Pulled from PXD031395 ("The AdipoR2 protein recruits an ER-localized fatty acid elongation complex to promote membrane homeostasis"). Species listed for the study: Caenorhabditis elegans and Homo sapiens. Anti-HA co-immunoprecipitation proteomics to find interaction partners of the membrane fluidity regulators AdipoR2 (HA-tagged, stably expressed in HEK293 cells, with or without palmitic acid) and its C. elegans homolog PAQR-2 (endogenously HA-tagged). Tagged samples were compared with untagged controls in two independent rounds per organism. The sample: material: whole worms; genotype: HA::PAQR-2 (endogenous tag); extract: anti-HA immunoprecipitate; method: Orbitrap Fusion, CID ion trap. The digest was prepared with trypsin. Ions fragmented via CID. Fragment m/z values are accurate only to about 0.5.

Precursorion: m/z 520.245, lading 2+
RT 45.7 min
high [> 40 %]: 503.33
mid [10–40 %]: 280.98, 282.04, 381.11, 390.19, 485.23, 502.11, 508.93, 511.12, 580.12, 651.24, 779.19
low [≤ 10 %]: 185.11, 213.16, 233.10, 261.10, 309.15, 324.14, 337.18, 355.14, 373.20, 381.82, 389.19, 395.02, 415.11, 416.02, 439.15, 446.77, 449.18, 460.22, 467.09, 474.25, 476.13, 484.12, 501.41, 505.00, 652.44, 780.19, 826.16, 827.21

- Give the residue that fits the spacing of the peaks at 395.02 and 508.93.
  The peaks are 113.91 apart, matching asparagine (N) with residue mass 114.04.

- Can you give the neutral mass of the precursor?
  1038.475 Da, from (m/z − 1.00728) × 2.

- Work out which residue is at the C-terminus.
  Arginine (R)

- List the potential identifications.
  FLQAANAC[Methylthio]R
Match probability: 0.99

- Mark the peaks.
  233.10 -> a2 | 261.10 -> b2 | 324.14 -> y2 | 389.19 -> b3 | 390.19 -> y7^2+ | 395.02 -> y3 | 446.77 -> y8^2+ | 460.22 -> b4 | 503.33 -> a5 | 508.93 -> y4 | 511.12 -> prec-H2O^2+ | 580.12 -> y5 | 651.24 -> y6 | 652.44 -> y6 M+1 | 779.19 -> y7 | 780.19 -> y7 M+1

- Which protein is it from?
  Probable arginine kinase F46H5.3 (F46H5.3, Q10454, Caenorhabditis elegans), residues 235 to 243.

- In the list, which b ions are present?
  b2, b3 and b4.

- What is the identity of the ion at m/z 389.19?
  The peak at m/z 389.19 is b3: the first 3 residues (FLQ), charge 1+.

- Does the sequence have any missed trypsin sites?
  Missed sites: 0.